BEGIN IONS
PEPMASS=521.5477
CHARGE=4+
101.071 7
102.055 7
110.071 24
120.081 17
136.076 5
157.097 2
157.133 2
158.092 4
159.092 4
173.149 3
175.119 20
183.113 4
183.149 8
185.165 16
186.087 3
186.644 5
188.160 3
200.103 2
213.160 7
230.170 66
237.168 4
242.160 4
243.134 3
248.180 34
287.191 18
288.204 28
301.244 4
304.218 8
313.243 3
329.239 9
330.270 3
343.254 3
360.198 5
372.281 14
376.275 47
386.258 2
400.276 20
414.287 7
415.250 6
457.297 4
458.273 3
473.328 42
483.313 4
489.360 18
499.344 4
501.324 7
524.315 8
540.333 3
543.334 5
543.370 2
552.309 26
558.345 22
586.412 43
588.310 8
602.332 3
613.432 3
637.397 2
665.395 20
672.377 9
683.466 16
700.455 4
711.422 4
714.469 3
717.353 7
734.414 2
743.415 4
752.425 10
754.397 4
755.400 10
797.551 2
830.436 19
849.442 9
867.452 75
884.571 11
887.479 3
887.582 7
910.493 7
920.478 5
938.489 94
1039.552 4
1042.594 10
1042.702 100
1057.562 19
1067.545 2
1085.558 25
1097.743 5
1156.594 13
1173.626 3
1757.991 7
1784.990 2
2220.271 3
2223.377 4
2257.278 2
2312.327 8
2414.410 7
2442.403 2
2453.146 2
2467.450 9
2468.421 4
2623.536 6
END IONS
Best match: (+229.16)-GQHLSDAFAQVNPLK(+229.16)
Reliability: secure, 99%
Other contenders: -
Elemental formula: C88[13C]8H153N23[15N]2O26; Calculated monoisotopic mass: 2082.1628 Da; Cleavages seen: 13 of 14; Neutral mass: 2082.162 Da; Residues whose order the peaks leave open: Q10-V11
Labelled peaks: b7 = 938.489, b6 = 867.452, intact tag = 230.170, y1 = 376.275, y3 = 586.412, b3 = 552.309, b8 = 1085.558, immonium H = 110.071, b4 = 665.395, a8 = 1057.562, y2 = 489.360, b1 = 287.191, immonium F = 120.081, b9 = 1156.594, b5 = 752.425, b6-H2O = 849.442, a3 = 524.315, immonium Q = 101.071, a7 = 910.493, b2 = 415.250, b7-H2O = 920.478, y4 = 700.455, b8-H2O = 1067.545, a4 = 637.397, b5-H2O = 734.414

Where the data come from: organism=Homo sapiens. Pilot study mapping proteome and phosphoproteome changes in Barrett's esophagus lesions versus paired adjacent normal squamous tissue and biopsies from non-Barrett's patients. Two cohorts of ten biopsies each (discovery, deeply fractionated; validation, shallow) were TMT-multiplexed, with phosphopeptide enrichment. The sample: material: esophageal biopsy; multiplexed: Barrett's esophagus, paired adjacent normal and non-Barrett's control biopsies. Proteolysis: trypsin. Acquisition was done on Q Exactive HF-X. The software merged each recognised isotope cluster into one peak at charge 1.